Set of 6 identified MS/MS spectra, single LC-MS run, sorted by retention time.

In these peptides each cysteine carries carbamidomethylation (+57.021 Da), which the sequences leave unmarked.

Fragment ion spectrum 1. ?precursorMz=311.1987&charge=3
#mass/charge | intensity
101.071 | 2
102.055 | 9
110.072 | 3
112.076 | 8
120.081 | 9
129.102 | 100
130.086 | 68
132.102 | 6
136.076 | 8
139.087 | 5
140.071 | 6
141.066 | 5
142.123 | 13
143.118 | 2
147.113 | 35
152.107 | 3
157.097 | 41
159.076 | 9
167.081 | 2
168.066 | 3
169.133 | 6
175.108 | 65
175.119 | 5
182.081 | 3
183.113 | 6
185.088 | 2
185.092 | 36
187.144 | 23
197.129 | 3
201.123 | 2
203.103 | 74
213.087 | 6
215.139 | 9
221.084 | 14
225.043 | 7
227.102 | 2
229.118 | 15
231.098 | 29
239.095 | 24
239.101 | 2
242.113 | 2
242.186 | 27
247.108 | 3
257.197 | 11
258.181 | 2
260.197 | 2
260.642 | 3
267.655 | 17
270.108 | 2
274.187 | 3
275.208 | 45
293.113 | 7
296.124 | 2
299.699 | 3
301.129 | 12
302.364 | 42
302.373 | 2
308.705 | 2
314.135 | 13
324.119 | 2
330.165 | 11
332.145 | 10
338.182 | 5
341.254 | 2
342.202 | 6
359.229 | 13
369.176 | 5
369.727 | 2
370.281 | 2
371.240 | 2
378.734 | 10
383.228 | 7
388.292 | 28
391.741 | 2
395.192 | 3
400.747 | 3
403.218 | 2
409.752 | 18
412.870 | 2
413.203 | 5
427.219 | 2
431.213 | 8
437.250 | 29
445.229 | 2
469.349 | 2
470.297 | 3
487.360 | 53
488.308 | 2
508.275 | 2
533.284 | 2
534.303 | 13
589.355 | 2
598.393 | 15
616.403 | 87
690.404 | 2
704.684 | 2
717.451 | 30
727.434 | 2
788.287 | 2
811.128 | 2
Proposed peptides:
* ITTEVIKK (0.99)
Fragment annotation: y1-H2O at 129.10, y5 at 616.40, y1-NH3 at 130.09, y4 at 487.36, y2 at 275.21, y1 at 147.11, y6 at 717.45, y3 at 388.29, a2 at 187.14, y7++ at 409.75, y5-H2O at 598.39, y6++ at 359.23, TTE-H2O internal at 314.14, y2-H2O at 257.20, TEV internal at 330.17, TTE internal at 332.15, immonium E at 102.06, b2 at 215.14, TTEV internal at 431.21, EVI internal at 342.20, b2-H2O at 197.13, y7-H2O++ at 400.75, y5-H2O++ at 299.70, EVIK internal at 470.30, b4 at 445.23, y4-H2O at 469.35, y5++ at 308.71, y2-NH3 at 258.18, y3-H2O at 370.28, VIK internal at 341.25, b4-H2O at 427.22

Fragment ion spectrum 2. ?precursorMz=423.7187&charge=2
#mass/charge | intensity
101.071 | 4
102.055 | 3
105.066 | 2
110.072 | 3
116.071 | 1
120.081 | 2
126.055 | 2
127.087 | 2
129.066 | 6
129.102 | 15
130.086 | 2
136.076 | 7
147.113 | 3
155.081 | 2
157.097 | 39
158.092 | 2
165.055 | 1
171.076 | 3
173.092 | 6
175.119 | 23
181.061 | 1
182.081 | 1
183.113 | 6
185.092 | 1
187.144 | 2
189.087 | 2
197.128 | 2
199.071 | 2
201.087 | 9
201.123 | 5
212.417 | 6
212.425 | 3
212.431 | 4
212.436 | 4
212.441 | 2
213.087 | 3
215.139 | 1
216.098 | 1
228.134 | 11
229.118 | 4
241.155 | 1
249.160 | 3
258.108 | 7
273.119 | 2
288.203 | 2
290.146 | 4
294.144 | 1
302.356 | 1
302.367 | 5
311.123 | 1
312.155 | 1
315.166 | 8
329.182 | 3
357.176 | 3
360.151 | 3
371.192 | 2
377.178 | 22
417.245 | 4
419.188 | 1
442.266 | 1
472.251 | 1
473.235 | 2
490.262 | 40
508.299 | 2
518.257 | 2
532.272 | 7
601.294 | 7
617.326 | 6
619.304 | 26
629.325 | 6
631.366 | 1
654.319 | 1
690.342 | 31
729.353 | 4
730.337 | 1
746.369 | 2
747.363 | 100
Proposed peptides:
* VGAQ(+0.98)LSDR (0.99)
Fragment annotation: y7 at 747.36, y4 at 490.26, b2 at 157.10, y6 at 690.34, y5 at 619.30, y1 at 175.12, y3 at 377.18, a2 at 129.10, b3 at 228.13, AQ(+0.98) internal at 201.09, GAQ(+0.98) internal at 258.11, y5-H2O at 601.29, LS-H2O internal at 183.11, AQ(+0.98)-CO internal at 173.09, GA internal at 129.07, LS internal at 201.12, GA-CO internal at 101.07, y2 at 290.15, y7-H2O at 729.35, y3-NH3 at 360.15, b4 at 357.18, a4 at 329.18, y4-NH3 at 473.24, y1-NH3 at 158.09, GAQ(+0.98)L internal at 371.19, y2-NH3 at 273.12, y7-NH3 at 730.34, y4-H2O at 472.25

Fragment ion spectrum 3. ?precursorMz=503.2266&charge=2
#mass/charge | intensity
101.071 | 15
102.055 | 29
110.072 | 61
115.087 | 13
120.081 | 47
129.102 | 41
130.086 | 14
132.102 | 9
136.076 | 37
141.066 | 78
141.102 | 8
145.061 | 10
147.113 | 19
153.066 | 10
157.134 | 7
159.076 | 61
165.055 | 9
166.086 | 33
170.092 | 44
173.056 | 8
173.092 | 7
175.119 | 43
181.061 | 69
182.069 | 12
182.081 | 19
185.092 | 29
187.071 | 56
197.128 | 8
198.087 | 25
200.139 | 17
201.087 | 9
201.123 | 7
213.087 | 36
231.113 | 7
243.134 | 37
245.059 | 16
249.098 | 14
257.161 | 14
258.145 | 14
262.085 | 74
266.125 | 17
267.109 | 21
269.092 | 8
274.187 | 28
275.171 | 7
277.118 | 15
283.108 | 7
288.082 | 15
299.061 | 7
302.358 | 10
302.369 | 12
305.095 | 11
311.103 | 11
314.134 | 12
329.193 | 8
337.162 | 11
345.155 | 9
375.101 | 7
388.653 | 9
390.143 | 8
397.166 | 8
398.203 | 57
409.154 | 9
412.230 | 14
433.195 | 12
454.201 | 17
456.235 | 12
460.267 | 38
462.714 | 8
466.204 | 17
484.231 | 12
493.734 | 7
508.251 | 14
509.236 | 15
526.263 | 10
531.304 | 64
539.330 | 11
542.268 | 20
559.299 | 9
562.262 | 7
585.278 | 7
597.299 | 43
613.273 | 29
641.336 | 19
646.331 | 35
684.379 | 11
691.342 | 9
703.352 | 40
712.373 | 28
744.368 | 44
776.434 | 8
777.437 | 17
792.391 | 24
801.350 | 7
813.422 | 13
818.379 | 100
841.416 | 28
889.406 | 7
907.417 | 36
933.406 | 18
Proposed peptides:
* NM(+15.99)FAQHEL (0.99)
Fragment annotation: b2 at 262.09, immonium H at 110.07, y3 at 398.20, immonium F at 120.08, y6 at 744.37, y5 at 597.30, y2-H2O at 243.13, immonium E at 102.06, b2-CH4SO at 198.09, AQHE internal at 466.20, b2-NH3 at 245.06, immonium Q at 101.07, y4-NH3 at 509.24, y4-H2O at 508.25, FAQH internal at 484.23, AQH internal at 337.16, y4 at 526.26, b3 at 409.15, y1 at 132.10, b3-CH4SO at 345.16

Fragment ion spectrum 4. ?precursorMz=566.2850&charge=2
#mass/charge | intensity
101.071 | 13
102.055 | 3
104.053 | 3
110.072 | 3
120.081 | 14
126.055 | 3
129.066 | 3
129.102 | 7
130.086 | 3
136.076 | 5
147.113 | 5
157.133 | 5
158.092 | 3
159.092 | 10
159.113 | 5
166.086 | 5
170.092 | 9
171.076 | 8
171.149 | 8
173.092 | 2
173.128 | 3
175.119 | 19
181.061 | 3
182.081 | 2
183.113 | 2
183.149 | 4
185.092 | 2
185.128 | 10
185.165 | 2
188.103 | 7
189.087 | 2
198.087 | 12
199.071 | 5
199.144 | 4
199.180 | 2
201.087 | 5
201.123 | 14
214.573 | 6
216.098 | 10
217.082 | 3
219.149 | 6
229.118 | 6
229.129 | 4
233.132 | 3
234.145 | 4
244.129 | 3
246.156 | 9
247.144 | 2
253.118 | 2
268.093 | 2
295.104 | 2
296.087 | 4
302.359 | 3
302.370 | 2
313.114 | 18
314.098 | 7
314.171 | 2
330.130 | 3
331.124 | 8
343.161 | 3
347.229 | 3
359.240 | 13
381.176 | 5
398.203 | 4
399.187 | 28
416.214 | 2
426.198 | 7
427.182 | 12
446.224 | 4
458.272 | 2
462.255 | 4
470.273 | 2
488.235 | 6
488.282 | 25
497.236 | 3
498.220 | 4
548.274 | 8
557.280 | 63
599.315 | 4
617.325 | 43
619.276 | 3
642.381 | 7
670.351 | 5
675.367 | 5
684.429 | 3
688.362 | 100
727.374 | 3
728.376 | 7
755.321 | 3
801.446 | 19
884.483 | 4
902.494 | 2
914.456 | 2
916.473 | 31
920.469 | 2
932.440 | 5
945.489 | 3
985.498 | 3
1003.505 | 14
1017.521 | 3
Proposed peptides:
* QSDIAEQ(+0.98)IAR (0.99)
Fragment annotation: y6 at 688.36, p-H2O++ at 557.28, y5 at 617.33, y8 at 916.47, y4 at 488.28, y7 at 801.45, y1 at 175.12, b3-H2O at 313.11, y9 at 1003.51, DI-CO internal at 201.12, a1 at 101.07, y3 at 359.24, b4-NH3 at 427.18, b2-H2O at 198.09, IA internal at 185.13, b2 at 216.10, y2 at 246.16, b3 at 331.12, b4-H2O at 426.20, a2 at 188.10, b3-NH3 at 314.10, DI internal at 229.12, AE internal at 201.09, b2-NH3 at 199.07, IA-CO internal at 157.13, y6-H2O at 670.35, b5-NH3 at 498.22, y5-H2O at 599.32, y2-NH3 at 229.13, AEQ(+0.98) internal at 330.13, b7-H2O at 755.32, y1-NH3 at 158.09, b5-H2O at 497.24, immonium E at 102.06, y9-H2O at 985.50, IAE internal at 314.17, AE-CO internal at 173.09, y4-H2O at 470.27

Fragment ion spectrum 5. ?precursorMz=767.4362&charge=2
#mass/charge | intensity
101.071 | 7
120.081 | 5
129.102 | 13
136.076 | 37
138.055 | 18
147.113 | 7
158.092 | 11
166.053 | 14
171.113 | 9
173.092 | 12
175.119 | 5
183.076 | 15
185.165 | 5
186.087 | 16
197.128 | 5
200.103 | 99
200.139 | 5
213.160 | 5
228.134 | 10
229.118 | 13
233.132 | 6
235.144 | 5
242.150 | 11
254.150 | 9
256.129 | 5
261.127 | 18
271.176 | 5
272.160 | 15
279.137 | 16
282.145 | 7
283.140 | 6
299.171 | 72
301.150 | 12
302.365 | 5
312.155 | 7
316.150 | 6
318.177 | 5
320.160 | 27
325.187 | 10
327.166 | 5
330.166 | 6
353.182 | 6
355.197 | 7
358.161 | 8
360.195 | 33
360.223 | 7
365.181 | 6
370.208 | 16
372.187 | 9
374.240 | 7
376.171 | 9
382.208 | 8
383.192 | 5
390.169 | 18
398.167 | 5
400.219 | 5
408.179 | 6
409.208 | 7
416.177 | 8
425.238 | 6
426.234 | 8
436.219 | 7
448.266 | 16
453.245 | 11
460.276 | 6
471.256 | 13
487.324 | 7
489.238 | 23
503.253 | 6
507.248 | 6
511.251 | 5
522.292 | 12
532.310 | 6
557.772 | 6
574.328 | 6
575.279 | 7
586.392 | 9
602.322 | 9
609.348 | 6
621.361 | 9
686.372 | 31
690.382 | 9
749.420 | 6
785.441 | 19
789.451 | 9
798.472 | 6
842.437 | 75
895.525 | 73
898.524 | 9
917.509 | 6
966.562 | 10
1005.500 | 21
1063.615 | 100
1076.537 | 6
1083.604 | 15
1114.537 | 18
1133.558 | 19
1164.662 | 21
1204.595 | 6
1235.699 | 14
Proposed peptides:
* AQVATPAPPDVIVQK (0.99)
Fragment annotation: y10 at 1063.62, b2 at 200.10, y8 at 895.53, b3 at 299.17, y11 at 1164.66, y8++ at 448.27, b4 at 370.21, b2-NH3 at 183.08, VAT internal at 272.16, y12 at 1235.70, y1-H2O at 129.10, b5 at 471.26, PPDVI internal at 522.29, b5-H2O at 453.25, y9 at 966.56, PPDVIV internal at 621.36, y5 at 586.39, VAT-H2O internal at 254.15, y3 at 374.24, PPDV internal at 409.21, immonium Q at 101.07, y4 at 487.32, PDV internal at 312.16, y1 at 147.11, b3-NH3 at 282.15, b4-NH3 at 353.18, y12-H2O++ at 609.35, y7 at 798.47, PDVI internal at 425.24, y10++ at 532.31, QVAT internal at 400.22, a3 at 271.18

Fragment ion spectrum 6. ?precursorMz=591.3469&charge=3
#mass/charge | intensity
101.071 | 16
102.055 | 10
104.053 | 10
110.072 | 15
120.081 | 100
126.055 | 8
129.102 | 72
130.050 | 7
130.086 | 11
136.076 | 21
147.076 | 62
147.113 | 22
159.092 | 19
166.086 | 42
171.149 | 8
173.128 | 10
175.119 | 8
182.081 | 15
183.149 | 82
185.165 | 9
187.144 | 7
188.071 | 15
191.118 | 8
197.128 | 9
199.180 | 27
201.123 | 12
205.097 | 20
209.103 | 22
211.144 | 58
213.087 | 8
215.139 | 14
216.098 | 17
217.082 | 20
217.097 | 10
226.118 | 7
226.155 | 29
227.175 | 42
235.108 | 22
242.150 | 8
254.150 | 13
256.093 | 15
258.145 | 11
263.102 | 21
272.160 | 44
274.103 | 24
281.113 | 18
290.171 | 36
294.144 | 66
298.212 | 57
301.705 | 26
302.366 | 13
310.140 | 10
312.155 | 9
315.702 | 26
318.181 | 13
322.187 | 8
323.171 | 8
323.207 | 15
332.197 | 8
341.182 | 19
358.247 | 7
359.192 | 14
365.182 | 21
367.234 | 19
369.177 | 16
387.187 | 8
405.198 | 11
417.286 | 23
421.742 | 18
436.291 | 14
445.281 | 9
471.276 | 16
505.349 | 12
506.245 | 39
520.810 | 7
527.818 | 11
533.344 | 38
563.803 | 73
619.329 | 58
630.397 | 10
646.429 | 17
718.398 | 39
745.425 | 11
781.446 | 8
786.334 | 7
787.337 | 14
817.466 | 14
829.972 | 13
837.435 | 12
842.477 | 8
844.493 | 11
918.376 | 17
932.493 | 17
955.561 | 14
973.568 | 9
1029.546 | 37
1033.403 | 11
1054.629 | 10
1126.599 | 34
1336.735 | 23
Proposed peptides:
* LPPKPLPPDVVITDE(+14.02)K (0.90)
Fragment annotation: a2 at 183.15, y10++ at 563.80, y1-H2O at 129.10, y5 at 619.33, b2 at 211.14, y2-H2O at 272.16, y4 at 506.25, y6 at 718.40, b5 at 533.34, y9 at 1029.55, y2 at 290.17, y10 at 1126.60, y12 at 1336.74, y1 at 147.11, y8 at 932.49, b6 at 646.43, PPK internal at 323.21, y7 at 817.47, b9 at 955.56, b4 at 436.29, y15++ at 829.97, a5 at 505.35, y1-NH3 at 130.09, y3 at 405.20, b10++ at 527.82, PPKPLP internal at 630.40, PPD internal at 310.14, b10 at 1054.63, PDV internal at 312.16, y14++ at 781.45, y3-H2O at 387.19

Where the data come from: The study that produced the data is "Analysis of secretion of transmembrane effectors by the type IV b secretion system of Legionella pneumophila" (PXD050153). Biological source: Legionella pneumophila. Digestion of the proteins employed trypsin. The mass spectrometer used was Q Exactive, with HCD as the fragmentation method.